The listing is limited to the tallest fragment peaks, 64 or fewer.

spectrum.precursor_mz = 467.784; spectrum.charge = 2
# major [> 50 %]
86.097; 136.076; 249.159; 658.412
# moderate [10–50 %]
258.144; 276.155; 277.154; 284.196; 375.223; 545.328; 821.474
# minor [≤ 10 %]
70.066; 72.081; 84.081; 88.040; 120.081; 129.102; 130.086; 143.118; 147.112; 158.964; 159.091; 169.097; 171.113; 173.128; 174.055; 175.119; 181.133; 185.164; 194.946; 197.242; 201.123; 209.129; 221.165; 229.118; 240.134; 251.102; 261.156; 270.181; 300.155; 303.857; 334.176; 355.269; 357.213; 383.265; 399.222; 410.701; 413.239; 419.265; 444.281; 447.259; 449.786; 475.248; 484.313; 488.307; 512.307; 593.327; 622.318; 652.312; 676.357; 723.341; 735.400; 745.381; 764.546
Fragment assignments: 86.097 Imm-L/I, 249.159 a2, 136.076 Imm-Y, 658.412 y6, 545.328 y5, 277.154 b2, 821.474 y7, 276.155 y2, 375.223 y3, 284.196 LGL internal, 258.144 y2-H2O, 147.112 y1, 72.081 Imm-V, 270.181 GLV internal, 129.102 y1-H2O, 201.123 VE-CO internal, 447.259 b4, 399.222 GLVE internal, 171.113 LG internal, 488.307 y4, 229.118 VE internal, 383.265 LGLV internal, 334.176 YLG internal, 130.086 y1-NH3, 84.081 Imm-K-NH3, 419.265 a4, 143.118 LG-CO internal, 357.213 y3-H2O
Match: LYLGLVEK 0.99
Monoisotopic mass: 933.5535 Da
Share of listed intensity explained: 85%
Cleavages seen: 7 of 7
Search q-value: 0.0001
From protein: ABC-1 domain-containing protein (NVIE_027970, A0A060HKN0)
Location: 342-349
Neutral mass: 933.553 Da
Order not shown by the fragments: none

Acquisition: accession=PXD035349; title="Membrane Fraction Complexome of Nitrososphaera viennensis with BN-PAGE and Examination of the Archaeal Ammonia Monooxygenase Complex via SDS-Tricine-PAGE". Sample organism: Nitrososphaera viennensis EN76. Sample details: strain: EN76; material: membrane fraction; medium: freshwater medium with ammonium chloride and pyruvate; setting: continuous bioreactor culture; extract: n-dodecyl-beta-D-maltoside solubilised membrane proteins, gel bands. Digestion of the proteins employed trypsin. The measurements were made on Q Exactive HF. Peaks come from MaxQuant's processed lists, in which most multiply charged fragments are given as 1+.